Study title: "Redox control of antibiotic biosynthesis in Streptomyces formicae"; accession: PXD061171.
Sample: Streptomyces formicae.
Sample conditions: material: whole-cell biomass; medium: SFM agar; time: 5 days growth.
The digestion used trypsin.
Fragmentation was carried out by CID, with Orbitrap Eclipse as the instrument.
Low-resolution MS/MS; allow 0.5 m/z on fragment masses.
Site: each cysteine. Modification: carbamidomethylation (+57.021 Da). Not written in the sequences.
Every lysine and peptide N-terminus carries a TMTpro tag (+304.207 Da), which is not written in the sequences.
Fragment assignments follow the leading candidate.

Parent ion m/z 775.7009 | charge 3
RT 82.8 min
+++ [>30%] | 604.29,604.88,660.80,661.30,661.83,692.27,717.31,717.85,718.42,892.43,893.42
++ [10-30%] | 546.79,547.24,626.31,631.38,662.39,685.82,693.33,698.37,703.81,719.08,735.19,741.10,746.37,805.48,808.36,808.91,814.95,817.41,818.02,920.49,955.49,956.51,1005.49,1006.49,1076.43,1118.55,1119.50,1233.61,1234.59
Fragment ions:
- y6, 692.27
- y8, 892.43
- y9, 1005.49
- y10, 1118.55
- y11, 1233.61
- y12(2+), 685.82
- b3, 698.37
- b5, 955.49
- b6(2+), 547.24
- b7(2+), 604.29
- b8(2+), 661.30
- b9(2+), 717.85
- b11(2+), 817.41
- y14-18(2+), 805.48
- y16-18(2+), 920.49
- y6 iso1, 693.33
- y8 iso1, 893.42
- b5 iso1, 956.51
- y9 iso1, 1006.49
- y10 iso1, 1119.50
Suggested sequence: YDDAWHDLLLSGCANDR (high)
Molecular formula: C94[13C]7H150N26[15N]2O33S; Cleavages seen: 7 of 16; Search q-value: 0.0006; Organism: Streptomyces formicae